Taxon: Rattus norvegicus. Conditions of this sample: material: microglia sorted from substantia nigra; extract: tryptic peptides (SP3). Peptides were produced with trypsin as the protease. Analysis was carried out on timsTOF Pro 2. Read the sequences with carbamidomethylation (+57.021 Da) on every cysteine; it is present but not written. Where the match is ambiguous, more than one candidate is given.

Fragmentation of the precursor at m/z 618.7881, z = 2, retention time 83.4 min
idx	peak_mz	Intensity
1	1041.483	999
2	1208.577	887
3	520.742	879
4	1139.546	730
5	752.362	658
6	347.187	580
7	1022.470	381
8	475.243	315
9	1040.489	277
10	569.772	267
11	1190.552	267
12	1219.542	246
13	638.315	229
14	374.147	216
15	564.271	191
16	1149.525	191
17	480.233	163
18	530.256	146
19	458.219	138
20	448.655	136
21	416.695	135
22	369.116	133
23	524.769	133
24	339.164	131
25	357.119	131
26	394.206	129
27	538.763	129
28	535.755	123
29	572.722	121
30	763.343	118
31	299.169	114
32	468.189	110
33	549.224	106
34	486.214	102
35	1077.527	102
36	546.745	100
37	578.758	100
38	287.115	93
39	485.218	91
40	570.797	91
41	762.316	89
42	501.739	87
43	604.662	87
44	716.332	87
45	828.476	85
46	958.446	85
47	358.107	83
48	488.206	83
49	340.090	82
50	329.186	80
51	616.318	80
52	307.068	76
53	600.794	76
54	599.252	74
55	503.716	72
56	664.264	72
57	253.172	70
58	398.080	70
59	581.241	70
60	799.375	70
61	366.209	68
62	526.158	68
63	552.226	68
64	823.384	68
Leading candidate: D(-18.01)VCKNYQEAK [90%]
Share of listed intensity explained: 40%
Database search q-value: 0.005
From protein: Albumin (ALB, P02769)
Residues: 337-346
Organism: Bos taurus
Measured neutral mass: 1235.562 Da
Peaks accounted for: 329.186 [y3-H2O] | 347.187 [y3] | 357.119 [b3] | 458.219 [y4-NH3] | 468.189 [b4-NH3] | 475.243 [y4] | 485.218 [b4] | 520.742 [y8++] | 581.241 [b5-H2O] | 599.252 [b5] | 638.315 [y5] | 752.362 [y6] | 762.316 [b6] | 1022.470 [y8-H2O] | 1040.489 [y8] | 1139.546 [y9]